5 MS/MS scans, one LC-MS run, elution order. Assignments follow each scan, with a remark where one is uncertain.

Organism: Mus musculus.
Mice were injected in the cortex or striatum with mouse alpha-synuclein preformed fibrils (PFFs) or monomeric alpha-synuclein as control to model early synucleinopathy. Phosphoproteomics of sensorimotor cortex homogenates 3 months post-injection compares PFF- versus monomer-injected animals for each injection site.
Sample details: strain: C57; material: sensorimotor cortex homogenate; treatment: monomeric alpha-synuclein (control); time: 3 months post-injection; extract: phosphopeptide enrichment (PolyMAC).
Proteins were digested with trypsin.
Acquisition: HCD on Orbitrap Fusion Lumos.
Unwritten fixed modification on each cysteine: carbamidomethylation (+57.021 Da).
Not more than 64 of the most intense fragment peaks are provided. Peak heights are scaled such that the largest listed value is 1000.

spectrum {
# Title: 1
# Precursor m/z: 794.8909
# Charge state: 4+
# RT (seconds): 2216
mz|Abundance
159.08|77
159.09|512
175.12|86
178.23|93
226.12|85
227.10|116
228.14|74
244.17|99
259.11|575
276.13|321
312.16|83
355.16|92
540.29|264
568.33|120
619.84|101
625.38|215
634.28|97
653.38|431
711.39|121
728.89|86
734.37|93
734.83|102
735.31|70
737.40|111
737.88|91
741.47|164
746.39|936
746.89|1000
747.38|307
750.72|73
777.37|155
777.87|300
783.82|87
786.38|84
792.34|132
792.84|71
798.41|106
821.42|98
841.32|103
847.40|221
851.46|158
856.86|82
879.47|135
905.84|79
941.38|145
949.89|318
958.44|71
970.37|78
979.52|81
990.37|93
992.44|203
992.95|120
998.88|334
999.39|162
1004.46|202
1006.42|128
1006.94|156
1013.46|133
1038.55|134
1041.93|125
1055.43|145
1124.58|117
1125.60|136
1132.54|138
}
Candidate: ARPSQLPEQSSSAQQNGSVSDIS[Phospho]PVQAAKK with an M+1 precursor (very low, 20%); else ARPSQLPEQSSSAQQNGSVS[Phospho]DISPVQAAKK with an M+1 precursor (very low, 10%); else ARPSQLPEQSSSAQQNGS[Phospho]VSDISPVQAAKK with an M+1 precursor (very low, 10%); else ARPSQLPEQSSSAQQN[Deamidated]GS[Phospho]VSDISPVQAAKK (very low, 5%)
Assignments for the first candidate:
m/z 653.38: b6
m/z 540.29: b5
m/z 625.38: a6
m/z 741.47: y7
m/z 879.47: b8
m/z 798.41: b15²⁺
m/z 734.37: b14²⁺
m/z 228.14: b2

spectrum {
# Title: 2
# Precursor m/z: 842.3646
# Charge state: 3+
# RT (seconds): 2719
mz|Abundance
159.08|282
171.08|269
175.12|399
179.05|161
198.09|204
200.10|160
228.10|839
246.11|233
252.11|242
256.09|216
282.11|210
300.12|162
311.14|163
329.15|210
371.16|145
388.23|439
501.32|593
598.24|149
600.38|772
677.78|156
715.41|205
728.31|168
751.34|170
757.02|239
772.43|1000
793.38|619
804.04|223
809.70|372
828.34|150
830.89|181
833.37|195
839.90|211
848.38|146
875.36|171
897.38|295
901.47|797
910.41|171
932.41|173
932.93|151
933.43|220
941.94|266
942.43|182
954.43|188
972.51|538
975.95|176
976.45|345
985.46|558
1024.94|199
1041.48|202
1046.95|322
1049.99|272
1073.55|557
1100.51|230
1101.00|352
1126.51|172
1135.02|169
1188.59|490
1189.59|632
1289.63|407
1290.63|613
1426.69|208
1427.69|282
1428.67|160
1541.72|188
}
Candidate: SAST[Phospho]ESGFHN[Deamidated]HTDTAEGDVLAAAR (low, 55%); else SASTES[Phospho]GFHNHTDTAEGDVLAAAR with an M+1 precursor (very low, 35%)
Assignments for the first candidate:
m/z 772.43: y8
m/z 228.10: b3-H2O
m/z 901.47: y9
m/z 600.38: y6
m/z 1189.59: y12+i
m/z 1290.63: y13+i
m/z 501.32: y5
m/z 985.46: y19²⁺
m/z 1073.55: y11
m/z 972.51: y10
m/z 1188.59: y12
m/z 388.23: y4
m/z 1289.63: y13
m/z 175.12: y1
m/z 809.70: parent-H3PO4³⁺
m/z 976.45: y19-H2O²⁺
m/z 1427.69: y14+i
m/z 159.08: b2
m/z 1049.99: y20²⁺
m/z 941.94: y18²⁺
m/z 246.11: b3
m/z 933.43: y18-NH3²⁺
m/z 839.90: y16²⁺
m/z 329.15: b4-H3PO4
m/z 1426.69: y14
m/z 715.41: y7
m/z 1541.72: y15
m/z 830.89: y16-H2O²⁺
m/z 1135.02: y22-H3PO4²⁺
m/z 932.93: y18-H2O²⁺
m/z 828.34: b16-H3PO4²⁺

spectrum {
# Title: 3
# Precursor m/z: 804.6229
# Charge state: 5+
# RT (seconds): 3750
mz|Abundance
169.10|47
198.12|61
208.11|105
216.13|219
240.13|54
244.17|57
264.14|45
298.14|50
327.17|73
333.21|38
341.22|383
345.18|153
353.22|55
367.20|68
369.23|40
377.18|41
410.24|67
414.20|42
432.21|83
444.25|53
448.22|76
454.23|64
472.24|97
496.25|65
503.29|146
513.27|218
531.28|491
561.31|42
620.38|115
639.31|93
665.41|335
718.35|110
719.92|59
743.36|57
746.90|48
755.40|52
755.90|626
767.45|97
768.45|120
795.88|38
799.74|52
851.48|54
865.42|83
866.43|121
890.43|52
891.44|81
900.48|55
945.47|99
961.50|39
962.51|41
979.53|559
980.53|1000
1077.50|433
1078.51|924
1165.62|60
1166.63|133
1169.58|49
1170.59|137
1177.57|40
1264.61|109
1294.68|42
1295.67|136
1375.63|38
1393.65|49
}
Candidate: not identified

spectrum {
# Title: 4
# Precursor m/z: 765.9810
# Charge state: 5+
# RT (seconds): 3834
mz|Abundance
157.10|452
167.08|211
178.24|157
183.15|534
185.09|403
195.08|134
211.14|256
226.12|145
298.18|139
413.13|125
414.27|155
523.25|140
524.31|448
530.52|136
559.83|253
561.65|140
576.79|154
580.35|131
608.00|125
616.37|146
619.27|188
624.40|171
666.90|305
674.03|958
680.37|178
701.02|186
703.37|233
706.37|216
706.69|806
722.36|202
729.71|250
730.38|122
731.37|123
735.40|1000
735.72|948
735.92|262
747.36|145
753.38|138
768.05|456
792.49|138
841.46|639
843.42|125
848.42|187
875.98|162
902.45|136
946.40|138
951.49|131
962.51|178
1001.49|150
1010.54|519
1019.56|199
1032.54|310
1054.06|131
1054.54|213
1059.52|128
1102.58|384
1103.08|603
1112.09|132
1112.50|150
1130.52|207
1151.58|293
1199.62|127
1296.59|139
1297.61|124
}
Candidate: IAKTPS[Phospho]PPEEPS[Phospho]PLPSPTASPN[Deamidated]HTLAPASPAPVRPR (fairly high, 85%)
Residues the ladder does not order: I1-T4, P5-E9, P11-S16, P17-S20, P21-H23, P27-S29, P30-A31, P32-R36
Assignments:
m/z 841.46: y16²⁺
m/z 1103.08: y22-NH3²⁺
m/z 1010.54: y20-H2O²⁺
m/z 524.31: y10²⁺
m/z 1102.58: y22-H2O²⁺
m/z 1032.54: b10-H3PO4
m/z 666.90: y13²⁺
m/z 559.83: y11²⁺
m/z 1054.54: y21-NH3²⁺
m/z 1130.52: b10
m/z 1019.56: y20²⁺
m/z 962.51: y19-NH3²⁺
m/z 624.40: y5
m/z 875.98: y17-H2O²⁺
m/z 414.27: b4
m/z 1112.50: b10-H2O
m/z 1001.49: b9
m/z 616.37: y12²⁺
m/z 298.18: LPS internal
m/z 1296.59: b12-H3PO4
m/z 792.49: y7
m/z 1054.06: y21-H2O²⁺
m/z 580.35: b6-H3PO4

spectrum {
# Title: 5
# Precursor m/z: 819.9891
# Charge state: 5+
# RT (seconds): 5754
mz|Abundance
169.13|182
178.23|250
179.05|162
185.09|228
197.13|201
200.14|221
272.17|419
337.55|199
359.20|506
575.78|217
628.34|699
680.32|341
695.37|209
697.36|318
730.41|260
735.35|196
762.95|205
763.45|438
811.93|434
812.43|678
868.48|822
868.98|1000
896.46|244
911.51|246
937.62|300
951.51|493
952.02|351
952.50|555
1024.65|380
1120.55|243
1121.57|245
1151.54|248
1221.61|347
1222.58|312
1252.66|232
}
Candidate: RLS[Phospho]LQLPILHHAYLPSIGGVDASCVS[Phospho]PCVS[Phospho]PTASPR (very low, 35%); else RLS[Phospho]LQLPILHHAYLPS[Phospho]IGGVDASCVSPCVS[Phospho]PTASPR (very low, 10%); else RLSLQLPILHHAY[Phospho]LPSIGGVDASCVS[Phospho]PCVS[Phospho]PTASPR (very low, 5%); else RLS[Phospho]LQLPILHHAYLPSIGGVDAS[Phospho]CVSPCVS[Phospho]PTASPR (very low, 5%)
The doubt is over which residue is modified.
Assignments for the first candidate:
m/z 868.98: b14²⁺+i
m/z 868.48: b14²⁺
m/z 628.34: y6
m/z 812.43: b13²⁺+i
m/z 359.20: y3
m/z 951.51: b16-H2O²⁺
m/z 811.93: b13²⁺
m/z 272.17: y2
m/z 697.36: y7-H3PO4
m/z 730.41: b12²⁺
m/z 911.51: b16-H3PO4²⁺
m/z 762.95: b13-H3PO4²⁺